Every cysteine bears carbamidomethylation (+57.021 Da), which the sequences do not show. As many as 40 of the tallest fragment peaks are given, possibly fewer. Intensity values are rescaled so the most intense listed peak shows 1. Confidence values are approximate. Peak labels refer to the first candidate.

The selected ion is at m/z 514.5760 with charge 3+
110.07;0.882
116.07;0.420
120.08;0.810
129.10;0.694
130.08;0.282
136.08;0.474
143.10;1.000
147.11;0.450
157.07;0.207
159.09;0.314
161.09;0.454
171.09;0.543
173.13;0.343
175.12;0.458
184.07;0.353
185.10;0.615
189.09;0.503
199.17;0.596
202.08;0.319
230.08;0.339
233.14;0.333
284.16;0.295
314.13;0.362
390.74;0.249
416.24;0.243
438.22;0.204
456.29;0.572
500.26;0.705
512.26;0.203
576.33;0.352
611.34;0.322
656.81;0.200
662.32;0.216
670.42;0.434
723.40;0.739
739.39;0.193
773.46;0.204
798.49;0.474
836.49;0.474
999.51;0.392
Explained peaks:
* 175.12 = y1 +R
* 611.34 = y4 +HWI
* 739.39 = y5 +Q
* 999.51 = y7 +PY
* 500.26 = y7++
* 656.81 = y10++ +PTD
* 438.22 = y10+++
* 230.08 = b2 +ND
* 202.08 = a2
* 314.13 = DPT internal
* 110.07 = Imm-H
* 136.08 = Imm-Y
* 159.09 = Imm-W
Assignment: NDPTDPYQHWIR
ID confidence: 90%
Other possibilities: n/a
Mods: none
Matched intensity: 30%
Bond coverage: 5 of 11
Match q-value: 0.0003
Precursor neutral mass: 1540.706 Da

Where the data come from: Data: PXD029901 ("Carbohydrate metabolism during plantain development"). Organism: Musa AAB Group. Fruit pulp proteomes of two plantain banana cultivars were followed from bunch emergence to maturity to study starch and sugar synthesis and breakdown. Five plants per cultivar were sampled repeatedly, one fruit per plant, at successive weeks after bunch emergence (6 to 12 weeks analysed by proteomics), combined with metabolite quantification and flux modelling. Sample conditions: material: fruit pulp; extract: phenol extraction, ammonium acetate precipitation, tryptic digest. Digestion was done with trypsin. Measurements were performed with Q Exactive as the instrument.